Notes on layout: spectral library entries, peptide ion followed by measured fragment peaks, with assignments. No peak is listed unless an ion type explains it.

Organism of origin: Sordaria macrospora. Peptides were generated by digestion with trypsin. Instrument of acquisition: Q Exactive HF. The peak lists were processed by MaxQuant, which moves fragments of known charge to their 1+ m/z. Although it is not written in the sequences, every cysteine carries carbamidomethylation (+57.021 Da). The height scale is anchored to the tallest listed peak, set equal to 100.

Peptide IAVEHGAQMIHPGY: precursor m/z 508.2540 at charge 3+
110.072 47 <immonium H>
136.076 9 <immonium Y>
157.134 30 <a2>
182.082 3 <y1>
185.129 18 <b2>
239.102 5 <y2>
336.156 100 <y3>
366.177 8 <VEH internal>
382.192 6 <MIH internal>
437.217 6 <AVEH internal>
455.205 11 <y4-H2O>
473.214 11 <y4>
586.300 3 <y5>
620.288 6 <y11 2+>
916.436 5 <y8>
937.456 22 <b9>
973.457 19 <y9>
1110.516 43 <y10>
1221.550 9 <y11-H2O>
1338.630 12 <y12>
1391.647 3 <y13-H2O>
1409.667 30 <y13>
Match probability: 99%